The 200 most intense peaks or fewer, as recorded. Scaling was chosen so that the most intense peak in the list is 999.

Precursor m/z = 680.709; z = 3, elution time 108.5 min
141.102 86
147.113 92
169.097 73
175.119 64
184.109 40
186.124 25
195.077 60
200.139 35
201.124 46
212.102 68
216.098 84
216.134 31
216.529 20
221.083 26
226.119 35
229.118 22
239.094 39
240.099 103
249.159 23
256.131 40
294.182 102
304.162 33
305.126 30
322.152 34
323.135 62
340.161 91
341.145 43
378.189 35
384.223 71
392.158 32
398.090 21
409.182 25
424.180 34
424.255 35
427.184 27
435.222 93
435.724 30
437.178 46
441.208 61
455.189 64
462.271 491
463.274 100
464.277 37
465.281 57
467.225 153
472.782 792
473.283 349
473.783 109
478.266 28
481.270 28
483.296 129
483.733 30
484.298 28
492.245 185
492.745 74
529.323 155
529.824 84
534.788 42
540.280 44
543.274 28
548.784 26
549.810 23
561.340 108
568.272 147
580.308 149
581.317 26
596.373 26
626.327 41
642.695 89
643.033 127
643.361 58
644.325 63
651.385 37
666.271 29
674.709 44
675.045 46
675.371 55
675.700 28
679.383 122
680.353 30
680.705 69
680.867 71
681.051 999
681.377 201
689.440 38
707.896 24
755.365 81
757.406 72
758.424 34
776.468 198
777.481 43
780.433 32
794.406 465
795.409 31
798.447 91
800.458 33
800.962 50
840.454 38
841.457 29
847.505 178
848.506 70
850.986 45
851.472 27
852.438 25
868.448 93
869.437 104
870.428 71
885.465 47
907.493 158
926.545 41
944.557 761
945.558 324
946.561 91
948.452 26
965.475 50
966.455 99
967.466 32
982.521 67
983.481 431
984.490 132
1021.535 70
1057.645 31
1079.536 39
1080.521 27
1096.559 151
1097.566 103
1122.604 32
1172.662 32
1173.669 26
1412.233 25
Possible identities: {"NPQTGKEIDIPASKVPAFK": "99%"}
Modifications: none
Elemental formula: C92H150N24O28
Calculated mass: 2039.1051 Da
Backbone bonds with an ion: 16 of 18
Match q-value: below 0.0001
Protein: DNA-binding protein HU (hup, Q99U17)
Species: Staphylococcus aureus
Precursor neutral mass: 2039.105 Da
Annotation: 141.10 internal PA-CO, 147.11 y1, 169.10 internal PA, 184.11 a2, 186.12 internal GK, 195.08 b2-NH3, 201.12 internal ID-CO, 212.10 b2, 216.13 internal SK, 226.12 internal PQ, 229.12 internal ID, 256.13 internal PAS, 294.18 y2, 322.15 b3-H2O, 323.14 b3-NH3, 340.16 b3, 378.19 b7++, 384.22 internal PASK, 424.18 b4-NH3, 424.26 y8++, 441.21 b4, 462.27 y4, 463.27 y4 13C, 464.28 y4 13C2, 472.78 y9++, 473.28 y9++ 13C, 473.78 y9++ 13C2, 483.30 internal PASKV, 483.73 b9-NH3++, 484.30 internal PASKV 13C, 492.25 b9++, 492.75 b9++ 13C, 529.32 y10++, 529.82 y10++ 13C, 540.28 b10-NH3++, 548.78 b10++, 561.34 y5, 626.33 b6, 642.70 y18+++, 643.03 y18+++ 13C, 674.71 parent-H2O+++, 675.05 parent-H2O+++ 13C, 680.71 parent+++, 689.44 y6, 707.90 y13++, 755.37 b7, 776.47 y7, 800.46 y15++, 800.96 y15++ 13C, 840.45 a8, 841.46 a8 13C, 847.51 y8, 848.51 y8 13C, 850.99 y16++, 868.45 b8, 926.55 y9-H2O, 944.56 y9, 945.56 y9 13C, 946.56 y9 13C2, 965.48 b9-H2O, 966.46 b9-NH3, 967.47 b9-NH3 13C, 983.48 b9, 984.49 b9 13C, 1057.65 y10, 1079.54 b10-NH3, 1096.56 b10, 1097.57 b10 13C, 1172.66 y11, 1173.67 y11 13C

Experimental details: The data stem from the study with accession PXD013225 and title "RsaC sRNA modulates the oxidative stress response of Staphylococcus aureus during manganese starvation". The sample material stems from Staphylococcus aureus. Experimental condition: material: cytoplasmic proteins; method: label-free nanoLC-MS/MS. Enzyme: trypsin.